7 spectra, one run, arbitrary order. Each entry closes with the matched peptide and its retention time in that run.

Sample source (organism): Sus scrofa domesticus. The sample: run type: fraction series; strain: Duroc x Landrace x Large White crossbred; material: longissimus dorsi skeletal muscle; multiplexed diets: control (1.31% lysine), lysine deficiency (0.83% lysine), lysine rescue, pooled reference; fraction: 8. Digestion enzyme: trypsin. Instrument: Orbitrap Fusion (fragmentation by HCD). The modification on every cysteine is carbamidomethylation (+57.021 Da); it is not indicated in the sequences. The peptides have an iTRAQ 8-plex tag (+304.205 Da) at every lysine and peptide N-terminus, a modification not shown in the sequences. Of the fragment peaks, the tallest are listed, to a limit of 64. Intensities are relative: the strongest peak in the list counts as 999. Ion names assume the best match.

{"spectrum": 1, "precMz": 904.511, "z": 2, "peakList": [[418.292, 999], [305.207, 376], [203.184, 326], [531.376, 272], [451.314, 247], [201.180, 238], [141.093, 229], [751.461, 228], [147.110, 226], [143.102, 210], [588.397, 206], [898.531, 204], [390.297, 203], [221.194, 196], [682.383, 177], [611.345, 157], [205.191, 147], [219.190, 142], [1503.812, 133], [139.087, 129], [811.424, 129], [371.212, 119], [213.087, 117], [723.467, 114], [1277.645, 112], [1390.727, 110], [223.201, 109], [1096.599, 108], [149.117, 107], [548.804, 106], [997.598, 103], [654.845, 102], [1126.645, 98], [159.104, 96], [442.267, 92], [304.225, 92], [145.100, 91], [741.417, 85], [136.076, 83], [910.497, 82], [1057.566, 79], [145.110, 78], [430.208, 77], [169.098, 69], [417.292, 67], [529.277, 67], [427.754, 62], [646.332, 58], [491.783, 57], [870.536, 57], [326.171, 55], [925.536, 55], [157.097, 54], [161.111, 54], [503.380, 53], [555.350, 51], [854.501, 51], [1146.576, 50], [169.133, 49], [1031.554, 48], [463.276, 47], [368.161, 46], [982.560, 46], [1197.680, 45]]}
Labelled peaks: y1 (451.314), y2 (611.345), y3 (682.383), y4 (811.424), y5 (910.497), y6 (1057.566), y6++ (529.277), y8 (1277.645), y9 (1390.727), b1 (418.292), b2 (531.376), b3 (588.397), b4 (751.461), b5 (898.531), b6 (997.598), b7 (1126.645), b8 (1197.680), a1 (390.297), a2 (503.380), a4 (723.467), a5 (870.536), GYF internal (368.161), immonium Y (136.076)
Best match: IIGYFVEACK
Assignment confidence: 0.99
Recorded at 64.6 min

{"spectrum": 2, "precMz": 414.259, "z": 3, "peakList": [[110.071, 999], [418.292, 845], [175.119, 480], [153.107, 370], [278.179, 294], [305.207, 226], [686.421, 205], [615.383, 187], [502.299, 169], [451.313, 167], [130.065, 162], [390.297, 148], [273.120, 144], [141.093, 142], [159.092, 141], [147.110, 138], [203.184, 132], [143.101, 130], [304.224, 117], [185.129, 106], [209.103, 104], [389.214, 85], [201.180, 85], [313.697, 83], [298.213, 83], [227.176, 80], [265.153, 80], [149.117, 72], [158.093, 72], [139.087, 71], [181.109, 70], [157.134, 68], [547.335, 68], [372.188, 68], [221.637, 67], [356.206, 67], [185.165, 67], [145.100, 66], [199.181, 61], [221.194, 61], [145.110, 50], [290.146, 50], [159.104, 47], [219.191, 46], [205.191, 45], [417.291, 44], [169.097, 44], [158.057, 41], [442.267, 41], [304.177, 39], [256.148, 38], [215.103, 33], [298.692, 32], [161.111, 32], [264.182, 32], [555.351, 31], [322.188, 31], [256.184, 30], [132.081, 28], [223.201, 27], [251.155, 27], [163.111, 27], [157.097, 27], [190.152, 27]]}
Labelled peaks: y1 (175.119), y2 (290.146), y3 (389.214), y4 (502.299), y5 (615.383), y6 (686.421), b1 (418.292), b2 (555.351), b2++ (278.179), b3++ (313.697), y1-NH3 (158.093), y2-NH3 (273.120), y3-NH3 (372.188), a1 (390.297), AL-CO internal (157.134), HA-CO internal (181.109), AL internal (185.129), LL-CO internal (199.181), HA internal (209.103), VD internal (215.103), LL internal (227.176), ALL internal (298.213), HAL internal (322.188), immonium H (110.071)
Best match: IHALLVDR
Assignment confidence: 0.99
Recorded at 41.3 min

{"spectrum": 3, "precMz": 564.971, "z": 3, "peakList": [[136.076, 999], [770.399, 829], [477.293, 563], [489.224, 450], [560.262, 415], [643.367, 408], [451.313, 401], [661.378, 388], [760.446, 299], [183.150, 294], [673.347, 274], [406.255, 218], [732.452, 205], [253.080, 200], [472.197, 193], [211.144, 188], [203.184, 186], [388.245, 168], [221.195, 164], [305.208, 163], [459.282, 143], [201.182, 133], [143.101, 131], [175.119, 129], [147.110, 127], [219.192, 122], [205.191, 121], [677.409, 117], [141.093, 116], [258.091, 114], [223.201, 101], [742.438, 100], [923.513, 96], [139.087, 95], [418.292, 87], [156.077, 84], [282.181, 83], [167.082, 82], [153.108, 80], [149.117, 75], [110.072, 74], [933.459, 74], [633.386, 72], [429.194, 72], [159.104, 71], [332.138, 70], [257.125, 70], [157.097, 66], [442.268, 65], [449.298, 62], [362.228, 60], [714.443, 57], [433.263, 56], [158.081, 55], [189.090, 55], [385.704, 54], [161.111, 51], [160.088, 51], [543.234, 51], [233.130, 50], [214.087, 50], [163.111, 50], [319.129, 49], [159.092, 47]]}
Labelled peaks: y1 (175.119), y4 (489.224), y5 (560.262), y6 (673.347), y7 (770.399), y7++ (385.704), y8 (933.459), b1 (406.255), b2 (477.293), b4 (661.378), b5 (760.446), b6 (923.513), y4-NH3 (472.197), y5-NH3 (543.234), b2-H2O (459.282), b4-H2O (643.367), b5-H2O (742.438), a2 (449.298), a4 (633.386), a5 (732.452), PL-CO internal (183.150), PL internal (211.144), PC internal (258.091), PLA internal (282.181), immonium Y (136.076)
Best match: TAPSVYPLAPCGR
Assignment confidence: 0.99
Recorded at 44.9 min

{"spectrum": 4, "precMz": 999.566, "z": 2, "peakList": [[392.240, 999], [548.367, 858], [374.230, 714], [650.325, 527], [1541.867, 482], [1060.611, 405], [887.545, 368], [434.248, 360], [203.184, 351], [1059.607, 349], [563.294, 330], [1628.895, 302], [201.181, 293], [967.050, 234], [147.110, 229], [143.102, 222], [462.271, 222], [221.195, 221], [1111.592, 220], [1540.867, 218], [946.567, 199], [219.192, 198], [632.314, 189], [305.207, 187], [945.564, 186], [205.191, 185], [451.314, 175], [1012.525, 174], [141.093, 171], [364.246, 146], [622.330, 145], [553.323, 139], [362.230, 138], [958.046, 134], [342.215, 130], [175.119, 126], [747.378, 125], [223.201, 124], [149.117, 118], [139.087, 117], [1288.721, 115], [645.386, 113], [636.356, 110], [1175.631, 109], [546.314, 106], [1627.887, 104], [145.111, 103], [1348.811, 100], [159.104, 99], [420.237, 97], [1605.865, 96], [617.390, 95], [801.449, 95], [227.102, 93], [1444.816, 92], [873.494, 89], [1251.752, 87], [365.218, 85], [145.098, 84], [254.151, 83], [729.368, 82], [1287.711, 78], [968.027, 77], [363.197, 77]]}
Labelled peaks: y1 (451.314), y2 (548.367), y5 (887.545), y9 (1251.752), y10 (1348.811), b1 (434.248), b2 (563.294), b3 (650.325), b4 (747.378), b7 (1012.525), b8 (1111.592), b3-H2O (632.314), b4-H2O (729.368), a3 (622.330), PPPA internal (363.197), PPAV internal (365.218), PPPAV internal (462.271)
Best match: EESPPPAVPEIPK
Assignment confidence: 0.99
Recorded at 45.4 min

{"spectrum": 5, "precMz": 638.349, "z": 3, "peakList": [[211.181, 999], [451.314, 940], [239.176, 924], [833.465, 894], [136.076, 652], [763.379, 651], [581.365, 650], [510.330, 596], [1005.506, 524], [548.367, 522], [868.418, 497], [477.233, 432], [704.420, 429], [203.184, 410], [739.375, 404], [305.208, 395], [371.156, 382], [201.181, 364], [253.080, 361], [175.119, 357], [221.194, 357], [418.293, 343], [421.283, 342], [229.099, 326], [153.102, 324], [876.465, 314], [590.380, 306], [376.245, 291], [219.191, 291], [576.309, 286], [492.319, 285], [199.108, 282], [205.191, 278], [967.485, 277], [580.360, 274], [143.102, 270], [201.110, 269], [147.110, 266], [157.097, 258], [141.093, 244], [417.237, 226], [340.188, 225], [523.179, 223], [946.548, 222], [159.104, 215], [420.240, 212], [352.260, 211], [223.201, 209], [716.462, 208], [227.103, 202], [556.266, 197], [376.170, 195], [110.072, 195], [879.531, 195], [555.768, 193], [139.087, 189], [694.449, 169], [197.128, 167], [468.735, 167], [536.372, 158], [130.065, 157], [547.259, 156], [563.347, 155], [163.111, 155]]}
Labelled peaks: y1 (175.119), y4 (477.233), y5 (576.309), y6 (739.375), y7 (868.418), y8 (967.485), b1 (376.245), b3 (590.380), b4 (704.420), b5 (833.465), b6 (946.548), immonium Y (136.076)
Best match: ATLNELVEYVSTNR
Assignment confidence: 0.99
Recorded at 65.1 min

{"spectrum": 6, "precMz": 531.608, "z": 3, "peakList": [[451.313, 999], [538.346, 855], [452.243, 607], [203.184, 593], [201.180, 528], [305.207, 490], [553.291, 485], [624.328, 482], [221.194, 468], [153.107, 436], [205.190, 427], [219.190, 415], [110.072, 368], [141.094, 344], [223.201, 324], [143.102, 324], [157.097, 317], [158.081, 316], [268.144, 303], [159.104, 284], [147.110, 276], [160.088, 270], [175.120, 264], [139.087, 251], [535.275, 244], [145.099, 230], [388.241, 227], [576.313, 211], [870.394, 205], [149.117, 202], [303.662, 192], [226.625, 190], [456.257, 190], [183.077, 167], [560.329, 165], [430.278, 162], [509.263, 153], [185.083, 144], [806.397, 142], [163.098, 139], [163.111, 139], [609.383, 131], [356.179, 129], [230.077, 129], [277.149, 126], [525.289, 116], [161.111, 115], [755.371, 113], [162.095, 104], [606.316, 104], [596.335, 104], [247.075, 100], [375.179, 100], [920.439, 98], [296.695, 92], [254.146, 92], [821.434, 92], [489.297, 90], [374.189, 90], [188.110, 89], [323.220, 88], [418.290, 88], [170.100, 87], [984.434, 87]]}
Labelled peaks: y1 (451.313), y2 (538.346), y3 (609.383), b1 (452.243), b2 (553.291), b3 (624.328), b4 (755.371), b5 (870.394), b6 (984.434), b2-CH4SO (489.297), b3-CH4SO (560.329), b3-H2O (606.316), b5-CH4SO (806.397), b6-CH4SO (920.439), a3 (596.335), cleaved tag (305.207)
Best match: M[Oxidation]TAMDNASK
Assignment confidence: 0.99
Recorded at 23.1 min

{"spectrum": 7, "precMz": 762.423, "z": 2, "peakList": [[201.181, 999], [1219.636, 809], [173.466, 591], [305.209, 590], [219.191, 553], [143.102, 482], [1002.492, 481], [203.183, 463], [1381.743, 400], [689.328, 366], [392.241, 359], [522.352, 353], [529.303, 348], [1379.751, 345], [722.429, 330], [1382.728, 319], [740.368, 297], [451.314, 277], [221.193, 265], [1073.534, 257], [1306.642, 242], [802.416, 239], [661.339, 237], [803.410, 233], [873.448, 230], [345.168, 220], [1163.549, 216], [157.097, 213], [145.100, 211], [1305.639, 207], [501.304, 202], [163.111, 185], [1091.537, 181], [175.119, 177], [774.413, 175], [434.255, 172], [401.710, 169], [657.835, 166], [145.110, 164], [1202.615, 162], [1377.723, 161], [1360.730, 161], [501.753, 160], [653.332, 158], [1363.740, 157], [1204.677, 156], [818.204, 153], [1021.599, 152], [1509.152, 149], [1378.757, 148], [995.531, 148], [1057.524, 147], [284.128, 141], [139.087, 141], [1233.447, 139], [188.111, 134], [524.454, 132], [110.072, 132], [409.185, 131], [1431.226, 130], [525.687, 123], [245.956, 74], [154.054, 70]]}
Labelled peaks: y1 (451.314), y2 (522.352), y4 (722.429), y6 (995.531), b1 (392.241), b2 (529.303), b3 (689.328), b4 (802.416), b4++ (401.710), b5 (873.448), b6 (1002.492), b6++ (501.753), b7 (1073.534), a2 (501.304), a3 (661.339), a4 (774.413), immonium H (110.072), cleaved tag (305.209)
Best match: SHCIAEAK
Assignment confidence: 0.99
Recorded at 15.6 min